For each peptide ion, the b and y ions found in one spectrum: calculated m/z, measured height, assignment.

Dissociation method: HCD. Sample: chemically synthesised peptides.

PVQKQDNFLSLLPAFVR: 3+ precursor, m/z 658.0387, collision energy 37
175.119:12 [y1]; 197.128:13 [b2]; 274.187:1 [y2]
295.176:10 [y5(2+)]; 325.187:12 [b3]; 405.709:2 [b7(2+)]
421.256:6 [y3]; 453.282:1 [b4]; 479.243:4 [b8(2+)]
492.293:8 [y4]; 579.301:4 [b10(2+)]; 589.346:100 [y5]
696.367:2 [b6]; 702.430:21 [y6]; 810.410:6 [b7]
815.514:14 [y7]; 902.546:52 [y8]; 957.479:6 [b8]
1015.630:12 [y9]; 1157.595:1 [b10]

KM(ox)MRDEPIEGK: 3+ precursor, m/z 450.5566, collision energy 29
147.113:49 [y1]; 204.134:100 [y2]; 272.160:5 [y5(2+)]
333.177:24 [y3]; 339.657:10 [b5(2+)]; 404.178:8 [b6(2+)]
452.704:26 [b7(2+)]; 509.246:29 [b8(2+)]; 537.766:46 [y9(2+)]
543.314:19 [y5]; 573.768:29 [b9(2+)]; 602.278:6 [b10(2+)]
611.284:66 [y10(2+)]; 672.356:9 [y6]; 787.383:9 [y7]

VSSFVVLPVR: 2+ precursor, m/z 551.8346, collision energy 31
175.119:4 [y1]; 187.108:13 [b2]; 274.140:3 [b3]
341.734:1 [y6(2+)]; 371.240:28 [y3]; 421.208:13 [b4]
484.324:39 [y4]; 520.277:7 [b5]; 583.393:100 [y5]
682.461:63 [y6]; 829.529:23 [y7]; 916.561:38 [y8]
1003.594:21 [y9]

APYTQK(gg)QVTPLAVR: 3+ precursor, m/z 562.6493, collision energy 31
169.097:8 [b2]; 175.119:6 [y1]; 274.187:2 [y2]
278.184:20 [y5(2+)]; 328.708:5 [y6(2+)]; 332.160:4 [b3]
345.224:8 [y3]; 402.206:2 [b6(2+)]; 433.208:3 [b4]
458.309:7 [y4]; 466.235:5 [b7(2+)]; 515.769:2 [b8(2+)]
555.361:100 [y5]; 561.267:8 [b5]; 566.293:5 [b9(2+)]
656.409:33 [y6]; 677.894:2 [y11(2+)]; 755.477:13 [y7]
759.425:4 [y12(2+)]; 803.405:4 [b6]; 807.952:2 [y13(2+)]
883.536:5 [y8]; 931.463:5 [b7]; 1030.532:3 [b8]
1131.579:2 [b9]

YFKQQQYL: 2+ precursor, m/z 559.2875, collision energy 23
132.102:17 [y1]; 284.150:10 [b4(2+)]; 295.165:73 [y2]
311.139:39 [b2]; 348.179:4 [b5(2+)]; 412.208:33 [b6(2+)]
423.224:8 [y3]; 439.234:5 [b3]; 477.756:1 [y7(2+)]
493.740:50 [b7(2+)]; 551.282:21 [y4]; 567.293:11 [b4]
679.341:9 [y5]; 695.351:20 [b5]; 807.436:100 [y6]
823.410:77 [b6]; 954.504:26 [y7]; 986.473:16 [b7]

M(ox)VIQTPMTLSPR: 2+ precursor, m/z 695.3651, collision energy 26
247.111:55 [b2]; 272.172:9 [y2]; 359.204:15 [y3]
360.195:64 [b3]; 401.218:2 [y7(2+)]; 451.742:1 [y8(2+)]
472.288:4 [y4]; 488.254:11 [b4]; 573.336:5 [y5]
589.301:17 [b5]; 686.354:23 [b6]; 801.429:100 [y7]
902.476:63 [y8]; 1030.535:84 [y9]; 1031.526:31 [b9]
1143.619:58 [y10]; 1242.688:2 [y11]

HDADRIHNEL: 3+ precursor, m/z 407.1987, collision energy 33
132.102:20 [y1]; 253.093:38 [b2]; 298.133:41 [b5(2+)]
324.130:2 [b3]; 354.675:11 [b6(2+)]; 423.204:100 [b7(2+)]
439.157:9 [b4]; 480.226:44 [b8(2+)]; 544.747:8 [b9(2+)]
595.258:14 [b5]; 708.342:36 [b6]; 845.401:5 [b7]

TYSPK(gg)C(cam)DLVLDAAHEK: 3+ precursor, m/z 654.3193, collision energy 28
147.113:15 [y1]; 265.118:42 [b2]; 352.150:17 [b3]
392.203:12 [y7(2+)]; 413.214:9 [y3]; 441.738:9 [y8(2+)]
449.203:4 [b4]; 484.251:9 [y4]; 555.289:24 [y5]
670.315:41 [y6]; 691.341:6 [b5]; 756.877:13 [y12(2+)]
783.400:82 [y7]; 805.404:84 [y13(2+)]; 848.920:100 [y14(2+)]
882.468:22 [y8]; 1079.483:12 [b8]; 1110.579:5 [y10]
1270.610:11 [y11]